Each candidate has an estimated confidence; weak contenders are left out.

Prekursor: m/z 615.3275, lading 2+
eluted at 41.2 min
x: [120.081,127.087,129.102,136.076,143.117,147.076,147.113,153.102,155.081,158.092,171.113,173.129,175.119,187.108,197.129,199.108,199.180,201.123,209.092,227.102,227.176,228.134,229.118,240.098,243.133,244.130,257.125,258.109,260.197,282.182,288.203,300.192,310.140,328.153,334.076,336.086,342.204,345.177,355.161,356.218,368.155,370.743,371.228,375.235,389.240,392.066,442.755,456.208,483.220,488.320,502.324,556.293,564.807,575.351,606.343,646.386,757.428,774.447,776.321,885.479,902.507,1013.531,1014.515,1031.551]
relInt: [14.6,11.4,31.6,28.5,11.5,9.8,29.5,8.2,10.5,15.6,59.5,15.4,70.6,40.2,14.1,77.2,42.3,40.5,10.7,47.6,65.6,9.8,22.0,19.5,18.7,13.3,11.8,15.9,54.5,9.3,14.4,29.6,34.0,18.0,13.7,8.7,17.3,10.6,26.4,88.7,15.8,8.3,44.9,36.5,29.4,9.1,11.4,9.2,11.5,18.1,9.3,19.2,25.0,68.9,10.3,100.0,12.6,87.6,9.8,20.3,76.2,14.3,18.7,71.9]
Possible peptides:
1. TPEQQASLSLR [0.99]
PTMs: none | Calculated monoisotopic mass: 1228.6412 Da | Explained intensity: 59% | Bonds covered: 10 of 10 | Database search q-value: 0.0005 | Protein match: Diphthine--ammonia ligase (PTSG_01523, F2U0L2) | Measured neutral mass: 1228.640 Da | Stretches of unproven order: none
Ion assignments: 646.386 (y6) | 774.447 (y7) | 199.108 (b2) | 902.507 (y8) | 1031.551 (y9) | 175.119 (y1) | 575.351 (y5) | 171.113 (a2) | 227.102 (int(PE)) | 201.123 (int(SL)) | 375.235 (y3) | 310.140 (b3-H2O) | 355.161 (int(PEQ)) | 564.807 (y10++) | 885.479 (y8-NH3) | 240.098 (int(EQ-H2O)) | 556.293 (y10-NH3++) | 1014.515 (y9-NH3) | 488.320 (y4) | 328.153 (b3) | 258.109 (int(EQ)) | 158.092 (y1-NH3) | 173.129 (int(SL-CO)) | 288.203 (y2) | 1013.531 (y9-H2O) | 757.428 (y7-NH3) | 257.125 (int(QQ)) | 483.220 (int(PEQQ)) | 442.755 (y8-H2O++) | 209.092 (int(PE-H2O)) | 456.208 (b4)

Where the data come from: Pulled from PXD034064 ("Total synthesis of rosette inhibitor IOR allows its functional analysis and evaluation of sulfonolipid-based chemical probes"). Enzymatic digestion was performed using trypsin.